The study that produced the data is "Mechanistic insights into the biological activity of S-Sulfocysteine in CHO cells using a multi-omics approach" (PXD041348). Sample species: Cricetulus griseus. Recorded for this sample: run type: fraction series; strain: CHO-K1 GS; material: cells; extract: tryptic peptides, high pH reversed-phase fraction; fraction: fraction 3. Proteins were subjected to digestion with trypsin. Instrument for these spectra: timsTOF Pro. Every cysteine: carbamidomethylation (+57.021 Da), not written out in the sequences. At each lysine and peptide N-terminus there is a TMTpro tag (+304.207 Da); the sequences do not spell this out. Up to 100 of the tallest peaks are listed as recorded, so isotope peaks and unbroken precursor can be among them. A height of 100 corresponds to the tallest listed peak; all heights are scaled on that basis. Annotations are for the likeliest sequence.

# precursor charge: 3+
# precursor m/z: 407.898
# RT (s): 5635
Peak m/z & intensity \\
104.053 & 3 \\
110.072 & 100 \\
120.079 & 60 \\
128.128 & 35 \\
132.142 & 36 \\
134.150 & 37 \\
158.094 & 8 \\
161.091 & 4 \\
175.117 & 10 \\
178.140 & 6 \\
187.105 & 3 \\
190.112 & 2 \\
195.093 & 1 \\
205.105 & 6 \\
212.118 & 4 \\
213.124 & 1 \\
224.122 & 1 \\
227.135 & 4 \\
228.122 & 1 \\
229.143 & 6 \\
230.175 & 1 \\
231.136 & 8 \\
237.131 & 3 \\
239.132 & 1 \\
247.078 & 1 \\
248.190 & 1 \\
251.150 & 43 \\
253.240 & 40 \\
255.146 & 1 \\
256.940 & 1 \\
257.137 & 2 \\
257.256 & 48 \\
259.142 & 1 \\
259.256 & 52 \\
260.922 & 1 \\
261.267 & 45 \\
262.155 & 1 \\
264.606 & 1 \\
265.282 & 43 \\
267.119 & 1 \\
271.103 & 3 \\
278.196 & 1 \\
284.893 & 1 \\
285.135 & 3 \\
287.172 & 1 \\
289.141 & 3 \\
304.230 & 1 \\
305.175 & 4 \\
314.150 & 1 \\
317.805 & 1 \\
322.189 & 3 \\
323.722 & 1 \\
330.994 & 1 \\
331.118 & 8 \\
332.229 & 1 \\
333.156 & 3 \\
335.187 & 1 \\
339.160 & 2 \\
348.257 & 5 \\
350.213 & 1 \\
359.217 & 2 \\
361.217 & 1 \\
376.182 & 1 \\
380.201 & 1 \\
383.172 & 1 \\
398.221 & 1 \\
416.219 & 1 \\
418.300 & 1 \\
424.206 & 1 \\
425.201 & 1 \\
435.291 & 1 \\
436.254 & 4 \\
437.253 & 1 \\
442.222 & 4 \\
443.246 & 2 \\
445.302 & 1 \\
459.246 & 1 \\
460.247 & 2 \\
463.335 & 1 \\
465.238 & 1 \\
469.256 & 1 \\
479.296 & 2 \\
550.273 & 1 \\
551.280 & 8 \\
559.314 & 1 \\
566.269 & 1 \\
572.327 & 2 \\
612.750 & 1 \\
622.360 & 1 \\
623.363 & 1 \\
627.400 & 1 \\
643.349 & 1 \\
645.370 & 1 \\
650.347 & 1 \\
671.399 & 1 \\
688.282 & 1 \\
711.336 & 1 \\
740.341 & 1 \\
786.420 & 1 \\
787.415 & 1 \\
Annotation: 175.117: y1 +R, 322.189: y2 +F, 459.246: y3 +H, 572.327: y4 +L, 671.399: y5 +V, 786.420: y6 +D, 436.254: b1 +M, 551.280: b2 +D, 650.347: b3 +V, 158.094: y1-17, 442.222: y3-17, 622.360: a3, 104.053: immonium M, 110.072: immonium H, 120.079: immonium F, 128.128: tag reporter, 132.142: tag reporter, 134.150: tag reporter, 437.253: b1 iso1, 623.363: a3 iso1
Match: MDVLHFR
Confidence: good
Alternative assignments: none found
PTMs: only the fixed ones
Calculated monoisotopic mass: 1220.6661 Da
Explained intensity: 45%
Backbone bonds with an ion: 6 of 6
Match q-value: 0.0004
Observed mass: 1220.672 Da